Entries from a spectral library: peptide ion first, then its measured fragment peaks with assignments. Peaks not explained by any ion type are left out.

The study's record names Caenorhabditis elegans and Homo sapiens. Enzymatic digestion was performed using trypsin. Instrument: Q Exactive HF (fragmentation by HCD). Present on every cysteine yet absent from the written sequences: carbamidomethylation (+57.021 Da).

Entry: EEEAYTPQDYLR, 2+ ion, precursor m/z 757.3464
136.076: 69 imm Y
175.119: 56 y1
201.087: 21 int. EA
226.119: 14 int. PQ
231.097: 31 a2
241.082: 58 b2-H2O
244.093: 9 int. QD
259.093: 26 b2
288.204: 9 y2
370.126: 43 b3-H2O
388.137: 11 b3
396.205: 10 y6++
441.160: 17 b4-H2O
451.266: 23 y3
791.407: 100 y6
892.453: 43 y7
1055.518: 41 y8
1126.557: 22 y9
1255.583: 14 y10
Reliability: 99%

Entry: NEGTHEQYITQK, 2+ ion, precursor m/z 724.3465
101.072: 38 imm Q
102.055: 19 imm E
110.072: 59 imm H
129.102: 100 y1-H2O
130.087: 47 y1-NH3
136.076: 34 imm Y
147.113: 77 y1
216.099: 30 a2
226.082: 15 b2-H2O
230.115: 30 int. TQ
244.093: 55 b2
257.162: 32 y2-H2O
258.144: 55 y2-NH3
267.108: 14 int. HE
275.173: 32 y2
301.113: 11 b3
376.220: 72 y3
489.308: 11 y4
523.774: 30 y8++
578.263: 11 b10-H2O++
602.805: 13 y10++
667.324: 10 y11++
668.270: 11 b6
715.334: 12 precursor-H2O++
715.844: 22 precursor-NH3++
796.326: 34 b7
909.487: 20 y7
942.373: 12 b8-NH3
959.397: 33 b8
1046.528: 22 y8
1072.479: 29 b9
1155.529: 14 b10-H2O
Reliability: 99%

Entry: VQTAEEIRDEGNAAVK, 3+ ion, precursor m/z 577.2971
129.103: 54 y1-H2O
130.086: 37 y1-NH3
147.113: 56 y1
200.140: 18 a2
211.108: 26 b2-NH3
228.134: 100 b2
246.181: 29 y2
317.218: 9 y3
536.790: 15 y10++
601.314: 14 y11++
665.836: 15 y12++
701.355: 22 y13++
751.876: 73 y14++
807.397: 17 y15-NH3++
Reliability: 99%

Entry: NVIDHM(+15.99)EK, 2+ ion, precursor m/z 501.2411
72.082: 17 imm V
84.081: 5 imm K-NH3
86.097: 17 imm L/I
87.056: 4 a1
88.040: 10 imm D
110.072: 5 imm H
129.102: 7 y1-H2O
130.086: 5 y1-NH3
147.113: 6 y1
186.124: 100 a2
197.093: 2 b2-NH3
214.119: 25 b2
253.094: 4 int. DH
276.158: 1 y2
280.629: 3 y4++
285.102: 3 int. HM(+15.99)
327.205: 2 b3
359.192: 4 y3-CH4SO
362.687: 1 y6-CH4SO++
366.177: 7 int. IDH
385.678: 2 y6-H2O++
394.682: 6 y6++
423.191: 9 y3
444.219: 2 y7++
496.251: 9 y4-CH4SO
513.215: 3 int. IDHM(+15.99)
529.169: 1 int. DHM(+15.99)E
560.248: 12 y4
611.279: 10 y5-CH4SO
657.258: 2 y5-H2O
675.279: 12 y5
724.365: 18 y6-CH4SO
770.348: 3 y6-H2O
788.359: 14 y6
Reliability: 99%